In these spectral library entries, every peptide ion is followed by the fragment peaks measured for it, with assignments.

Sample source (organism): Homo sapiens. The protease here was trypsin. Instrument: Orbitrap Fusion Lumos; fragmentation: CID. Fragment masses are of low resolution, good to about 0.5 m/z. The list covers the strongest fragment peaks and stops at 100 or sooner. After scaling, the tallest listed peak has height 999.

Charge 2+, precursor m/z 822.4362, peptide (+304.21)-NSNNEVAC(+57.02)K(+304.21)
305.4 17
388.5 16
391.3 13
419.4 86 b1
420.1 16
450.4 11
451.5 119 y1
506.4 32 b2
566.3 11
611.5 288 y2
620.4 93 b3
621.4 23 b3+i
622.3 18
670.6 21
681.4 12
682.4 357 y3
683.3 22 y3+i
706.4 21 a4
707.9 22
717.3 16
734.4 85 b4
735.4 26 b4+i
758.4 20
760.9 22
768.3 26
777.0 58
781.4 182 y4
782.5 31 y4+i
786.3 12
794.4 11
796.0 60
798.5 25
799.3 19
800.1 17
804.4 55
805.2 84
805.9 10
807.6 13
813.9 999 prec-18(2+)
814.8 52
835.4 21 a5
846.5 13
848.5 10
863.4 159 b5
864.4 29 b5+i
892.5 15
910.4 41 y5
911.1 13
934.4 23
945.5 17
962.6 317 b6
963.8 15
1022.6 15
1023.6 13
1024.6 77 y6
1033.0 11
1033.6 248 b7
1102.6 12
1121.4 12
1138.7 53 y7
1155.6 12
1165.5 17
1166.3 12
1193.5 108 b8
1194.5 29 b8+i
1211.5 25
1225.6 105 y8
1226.5 29 y8+i
1339.7 35
1397.7 17
1411.7 19
1412.5 38
1414.8 85
1415.9 14
1465.8 14
1466.6 15
1467.5 16
1468.8 12
1469.6 14
1470.6 34
1471.6 29
1472.5 26
1482.8 133
1483.7 250
1484.8 117
1485.8 61
1486.8 185
1487.8 230
1488.8 228
1489.7 260
1490.8 72
1516.7 11
Confidence in the match: almost certain

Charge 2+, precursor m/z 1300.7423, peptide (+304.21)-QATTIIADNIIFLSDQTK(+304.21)
433.3 184 b1
451.4 225 y1
504.4 146 b2
505.3 61 b2+i
552.4 192 y2
553.4 73 y2+i
605.4 180 b3
606.3 57 b3+i
644.5 52
662.5 163 y3-18
663.4 208 y3-17
680.4 400 y3
681.3 216 y3+i
688.4 168 b4-18
689.4 58
706.4 357 b4
707.3 103 b4+i
791.6 94 a5
795.5 303 y4
796.5 66 y4+i
801.5 285 b5-18
802.5 157
819.5 678 b5
820.5 240 b5+i
865.3 84
882.5 930 y5
883.5 351 y5+i
914.5 60 b6-18
932.5 680 b6
933.5 523
995.6 428 y6
996.5 363
997.5 51
1003.6 439 b7
1004.6 276 b7+i
1118.7 757 b8
1119.7 579 b8+i
1120.8 80
1125.5 82
1142.7 937 y7
1143.8 999
1149.2 138
1185.9 61
1186.9 92
1232.7 221 b9
1233.8 301
1255.8 538 y8
1256.9 666
1270.3 103
1275.1 48
1279.1 210
1283.6 645
1287.6 46
1292.6 191
1345.8 517 b10
1346.9 841
1368.9 75 y9
1369.8 164
1441.6 52
1442.9 73
1458.8 570 b11
1460.0 985
1465.7 59
1466.9 88
1482.9 433 y10
1483.9 771
1485.0 201
1534.3 70
1597.9 264 y11
1598.8 362
1599.9 101
1605.9 284 b12
1607.0 564
1607.9 63
1651.9 88 y12-17
1652.9 56 y12-17+i
1668.9 402 y12
1669.8 762
1670.9 212
1718.9 322 b13
1719.9 653
1720.9 136
1764.9 68 y13-17
1765.9 59 y13-17+i
1781.9 228 y13
1782.9 807
1784.2 160
1789.1 126
1806.0 50 b14
1806.9 148
1808.0 63
1895.0 55 y14
1895.9 206
1903.9 60 b15-17
1905.1 74 b15-17+i
1920.9 227 b15
1922.1 762
1996.0 55 y15
1997.0 292
1997.9 77
Confidence in the match: almost certain

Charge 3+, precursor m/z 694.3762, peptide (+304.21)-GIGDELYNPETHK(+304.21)
294.9 107 y2(2+)
305.3 43
328.1 36
345.5 164 y3(2+)
388.4 115
440.5 77
445.2 55
449.3 95
451.4 433 y1
452.4 69 y1+i
458.5 740 y5(2+)
460.0 36
473.8 38
498.1 52
507.1 71
515.3 175 y6(2+)
527.8 111
533.0 55
540.6 47
570.7 49
576.4 46
579.4 43
588.5 267 y2
589.4 67 y2+i
596.9 106 y7(2+)
619.4 43
620.2 73
626.0 108
628.6 53
632.6 44
644.2 36
647.5 237 b4
649.8 43
651.4 46
653.6 211 y8(2+)
658.9 53
661.4 168
663.1 51
663.8 66
670.0 99
671.2 42
673.6 206
675.1 48
676.5 97
677.3 63
678.9 104
681.5 79
682.8 115
685.7 532
686.5 79
688.6 999 prec-18(3+)
690.1 40
706.0 40
709.3 45
710.0 201
718.1 111 y9(2+)
718.8 38
737.8 58
738.6 38
749.8 41
776.3 228 b5
777.3 83 b5+i
789.0 71
801.8 54
804.1 58
807.4 176
815.9 101 b12(2+)
817.0 49
818.3 50 y4
825.3 43
835.5 58
872.3 37
873.7 86
889.4 308 b6
890.4 105 b6+i
915.4 304 y5
916.6 99
925.4 37
926.6 54
938.3 37
951.9 39
955.1 90
956.0 36
960.3 55
961.1 391
962.7 350
963.6 149
964.3 264
1029.6 88 y6
1052.5 135 b7
1053.6 73 b7+i
1054.6 91
1166.6 306 b8
1167.5 235 b8+i
1168.4 69
1228.4 62
1229.6 46
1232.3 42
1233.5 78
1234.5 69
Confidence in the match: almost certain

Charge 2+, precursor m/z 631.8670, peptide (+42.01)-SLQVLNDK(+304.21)
225.2 31 b2-18
243.3 38
331.3 30
371.3 185 b3
388.4 50
410.3 32
418.3 149
419.2 35
425.0 48
447.0 34
451.3 471 y1
452.2 71
462.6 56
467.0 60
467.8 48
468.4 31
470.3 681 b4
471.4 77 b4+i
472.2 31
481.5 227
502.3 40
507.0 105
507.6 30
508.5 29
510.9 168 y6(2+)
520.1 43
523.1 77
531.6 103
532.4 159
533.2 35
548.5 64
549.4 32
550.5 69
551.5 37
558.7 51
564.4 69
565.3 57
566.3 441 y2
567.4 239
576.4 48
579.6 408
581.8 217
583.3 794 b5
584.2 75 b5+i
588.4 176
589.4 144
594.2 41
595.9 63
600.0 28
607.9 50
608.7 29
609.5 42
610.7 38
611.4 83
614.0 185
617.3 144
618.3 28
619.0 57
620.2 558
623.1 999 prec-18(2+)
624.4 32
625.7 431
643.8 29
646.4 73
653.0 140
654.4 281
662.2 41
663.2 112
672.0 62
673.3 28
680.4 715 y3
681.2 74 y3+i
681.8 91
697.3 81 b6
698.2 32 b6+i
713.0 55
717.5 117
718.5 41
724.1 34
738.5 167
769.8 47
775.4 28 y4-18
776.5 155 y4-17
788.5 36
790.3 42
793.5 590 y4
795.2 34
796.5 40
811.5 36
812.4 204 b7
830.4 83
831.4 60
851.2 39
852.1 38
875.4 52
892.6 209 y5
931.5 51
932.4 75
933.2 32
1106.4 33
Confidence in the match: almost certain